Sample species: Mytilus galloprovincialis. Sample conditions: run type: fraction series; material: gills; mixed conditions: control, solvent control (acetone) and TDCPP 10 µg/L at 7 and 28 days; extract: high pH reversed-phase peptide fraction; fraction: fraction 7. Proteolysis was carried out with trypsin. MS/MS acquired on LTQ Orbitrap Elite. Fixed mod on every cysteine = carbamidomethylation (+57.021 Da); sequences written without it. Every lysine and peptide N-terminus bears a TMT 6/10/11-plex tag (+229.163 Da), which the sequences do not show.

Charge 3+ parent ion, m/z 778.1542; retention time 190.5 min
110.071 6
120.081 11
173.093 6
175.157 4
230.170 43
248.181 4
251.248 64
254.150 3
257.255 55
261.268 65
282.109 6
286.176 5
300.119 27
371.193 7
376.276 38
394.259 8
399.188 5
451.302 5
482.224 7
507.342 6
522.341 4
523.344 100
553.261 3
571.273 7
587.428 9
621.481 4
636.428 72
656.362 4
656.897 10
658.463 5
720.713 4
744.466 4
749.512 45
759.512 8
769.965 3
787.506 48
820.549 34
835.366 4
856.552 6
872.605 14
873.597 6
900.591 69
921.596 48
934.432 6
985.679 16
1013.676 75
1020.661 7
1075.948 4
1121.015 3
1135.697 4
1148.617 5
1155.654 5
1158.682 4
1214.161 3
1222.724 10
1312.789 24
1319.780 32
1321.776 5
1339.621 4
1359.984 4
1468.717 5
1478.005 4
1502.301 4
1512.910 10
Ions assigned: y1 376.276; y2 523.344; y3 636.428; y4 749.512; y5 820.549; y6 921.596; y7 1020.661; y8 1135.697; y9 1222.724; y10 1319.780; b1 587.428; b2 658.463; b3 787.506; b3²⁺ 394.259; b4 900.591; b5 1013.676; b5²⁺ 507.342; b8 1312.789; b8²⁺ 656.897; b10 1512.910; a3 759.512; a5 985.679; int(TA) 173.093; int(PSD-H2O) 282.109; int(TAL) 286.176; int(PSD) 300.119; int(PSDV) 399.188; int(PSDVTA) 571.273; imm. F 120.081; cleaved tag 230.170
Top hit: KAELLPSDVTALIFK (99%)
Modified residues: only the fixed ones; Chemical formula: C101[13C]12H189N20[15N]3O28; Error: +0.9 ppm; Matched intensity: 70%; Cleavages seen: 14 of 14; Measured neutral mass: 2331.441 Da; Order not shown by the fragments: none